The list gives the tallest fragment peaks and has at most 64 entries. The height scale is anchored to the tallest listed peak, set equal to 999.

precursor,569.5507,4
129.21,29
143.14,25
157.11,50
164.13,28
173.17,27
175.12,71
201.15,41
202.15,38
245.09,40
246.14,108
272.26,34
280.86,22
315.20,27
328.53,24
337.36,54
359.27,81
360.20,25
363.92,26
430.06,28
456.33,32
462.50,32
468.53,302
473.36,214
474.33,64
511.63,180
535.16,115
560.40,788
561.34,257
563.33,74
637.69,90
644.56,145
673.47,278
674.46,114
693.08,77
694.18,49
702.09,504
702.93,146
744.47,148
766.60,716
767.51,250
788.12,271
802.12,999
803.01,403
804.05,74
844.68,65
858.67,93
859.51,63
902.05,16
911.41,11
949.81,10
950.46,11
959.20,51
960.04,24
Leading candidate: RTPVKDRFSAEDEALSNIAR
Posterior probability: 0.99
Monoisotopic mass: 2274.1717 Da
Precursor mass error: +0.9 ppm
Intensity explained: 72%
Cleavages seen: 9 of 19
Neutral mass: 2274.174 Da
Peak assignments:
129.21	a1
157.11	y1-H2O
175.12	y1
246.14	y2
280.86	y5(2+)
359.27	y3
360.20	y3 M+1
456.33	y4-NH3
468.53	b12(3+)
473.36	y4
474.33	y4 M+1
511.63	b13(3+)
535.16	b14(3+)
560.40	y5
561.34	y5 M+1
644.56	b11(2+)
673.47	y6
674.46	y6 M+1
702.09	b12(2+)
744.47	y7
766.60	b13(2+)
802.12	b14(2+)
858.67	b15(2+)
959.20	b17(2+)

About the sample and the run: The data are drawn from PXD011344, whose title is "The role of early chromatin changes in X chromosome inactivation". Species sampled: Mus musculus. Recorded for this sample: strain: TX1072 female embryonic stem cell line or derived clone; material: embryonic stem cell nuclear extract; extract: anti-FLAG immunoprecipitation, on-bead digest. Protease: trypsin. Instrument = Orbitrap Fusion; fragmentation = HCD. The fragment scans are low resolution (about ±0.5 m/z).